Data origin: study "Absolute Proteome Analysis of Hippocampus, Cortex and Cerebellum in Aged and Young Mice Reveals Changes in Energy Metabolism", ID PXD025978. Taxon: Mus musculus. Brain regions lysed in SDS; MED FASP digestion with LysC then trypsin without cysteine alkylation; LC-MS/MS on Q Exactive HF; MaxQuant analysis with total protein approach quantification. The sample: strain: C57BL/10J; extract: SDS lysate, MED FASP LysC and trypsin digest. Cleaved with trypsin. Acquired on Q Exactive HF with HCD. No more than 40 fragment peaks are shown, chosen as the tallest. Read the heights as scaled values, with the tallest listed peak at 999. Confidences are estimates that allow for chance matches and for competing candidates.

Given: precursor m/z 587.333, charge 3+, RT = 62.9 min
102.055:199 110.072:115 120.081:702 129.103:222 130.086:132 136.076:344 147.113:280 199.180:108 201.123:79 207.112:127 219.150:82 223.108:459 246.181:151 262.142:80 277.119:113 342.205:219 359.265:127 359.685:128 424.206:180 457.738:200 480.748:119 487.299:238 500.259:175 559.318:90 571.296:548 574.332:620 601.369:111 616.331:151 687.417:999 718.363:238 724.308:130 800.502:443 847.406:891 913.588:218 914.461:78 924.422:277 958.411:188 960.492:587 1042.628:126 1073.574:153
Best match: RASGQAFELILSPRSK (0.99)
PTMs: none
Explained intensity: 71%
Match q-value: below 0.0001
Species: Mus musculus
Neutral mass: 1758.977 Da
Explained peaks: 102.055 (imm E) | 120.081 (imm F) | 129.103 (y1-H2O) | 130.086 (y1-NH3) | 147.113 (y1) | 201.123 (internal LS) | 277.119 (internal FE) | 359.685 (b7 2+) | 424.206 (b8 2+) | 480.748 (b9 2+) | 487.299 (y4) | 500.259 (b5) | 571.296 (b6) | 574.332 (y5) | 687.417 (y6) | 718.363 (b7) | 800.502 (y7) | 847.406 (b8) | 913.588 (y8) | 960.492 (b9) | 1042.628 (y9) | 1073.574 (b10)